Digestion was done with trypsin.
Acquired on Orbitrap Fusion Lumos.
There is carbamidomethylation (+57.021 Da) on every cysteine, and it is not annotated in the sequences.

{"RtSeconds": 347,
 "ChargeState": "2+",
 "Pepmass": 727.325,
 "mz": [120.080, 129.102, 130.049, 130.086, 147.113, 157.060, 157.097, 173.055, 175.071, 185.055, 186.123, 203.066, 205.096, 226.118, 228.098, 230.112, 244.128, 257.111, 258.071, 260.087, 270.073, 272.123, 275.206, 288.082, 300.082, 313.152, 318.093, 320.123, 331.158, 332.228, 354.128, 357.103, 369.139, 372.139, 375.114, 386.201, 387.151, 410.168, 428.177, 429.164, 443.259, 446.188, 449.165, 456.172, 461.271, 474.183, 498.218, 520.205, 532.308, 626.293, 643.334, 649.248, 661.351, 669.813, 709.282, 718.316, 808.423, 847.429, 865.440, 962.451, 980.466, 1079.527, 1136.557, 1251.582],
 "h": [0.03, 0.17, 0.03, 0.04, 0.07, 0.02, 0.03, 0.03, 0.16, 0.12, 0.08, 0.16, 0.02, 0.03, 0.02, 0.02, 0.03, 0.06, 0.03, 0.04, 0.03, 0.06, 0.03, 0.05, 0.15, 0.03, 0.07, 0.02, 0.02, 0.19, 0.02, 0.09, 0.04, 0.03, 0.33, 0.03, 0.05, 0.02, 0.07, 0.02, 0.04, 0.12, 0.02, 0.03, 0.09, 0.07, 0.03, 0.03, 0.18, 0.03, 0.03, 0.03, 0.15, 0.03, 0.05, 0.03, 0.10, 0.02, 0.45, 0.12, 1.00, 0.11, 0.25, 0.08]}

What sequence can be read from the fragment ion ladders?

The precursor m/z of 727.325 at charge 2+ translates to a neutral mass of 1452.635 Da.

y ions: C-terminus first, starting mass water plus a proton (19.018):
y1 147.113: +128.095 = K
y2 275.206: +128.093 = K
y3 332.228: +57.022 = G
y4 461.271: +129.043 = E
y5 532.308: +71.037 = A
y6 661.351: +129.043 = E
y7 808.423: +147.072 = F
y8 865.440: +57.017 = G
y9 980.466: +115.026 = D
y10 1079.527: +99.061 = V
y11 1136.557: +57.030 = G
y12 1251.582: +115.025 = D
The gap from the last y ion to the whole peptide (MH+) is 202.06, which corresponds to a gap (could be A + M, or D + S, in either order)

b ions read from the N-terminal end; the starting point is a proton (1.007):
b2 203.066: +202.059 = a gap (could be A + M, or D + S, in either order)
b3 318.093: +115.027 = D
b4 375.114: +57.021 = G
b5 474.183: +99.069 = V

Combined: {202.059}DGVDGFEAEGKK. These steps give only the mass of each gap.

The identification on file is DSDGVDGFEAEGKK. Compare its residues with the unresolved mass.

202.059: DS, 202.059 by calculation
Whole peptide: calculated 1452.637 Da, measured 1452.635.

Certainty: 0.99
What each peak is: 980.466 y9 | 865.440 y8 | 375.114 b4 | 1136.557 y11 | 332.228 y3 | 532.308 y5 | 129.102 y1-18 | 203.066 b2 | 175.071 a2 | 300.082 b3-18 | 661.351 y6 | 962.451 y9-18 | 185.055 b2-18 | 446.188 a5 | 1079.527 y10 | 808.423 y7 | 357.103 b4-18 | 461.271 y4 | 1251.582 y12 | 186.123 int GK | 318.093 b3 | 147.113 y1 | 474.183 b5 | 272.123 int DGV | 387.151 int DGVD | 260.087 int SDG | 130.086 y1-17 | 443.259 y4-18 | 157.097 int GV | 456.172 b5-18 | 275.206 y2 | 173.055 int DG | 120.080 imm F | 718.316 p-18^2+ | 626.293 y12^2+ | 386.201 int AEGK | 643.334 y6-18 | 669.813 y13^2+ | 320.123 int DGF | 449.165 int DGFE | 205.096 int GF | 847.429 y8-18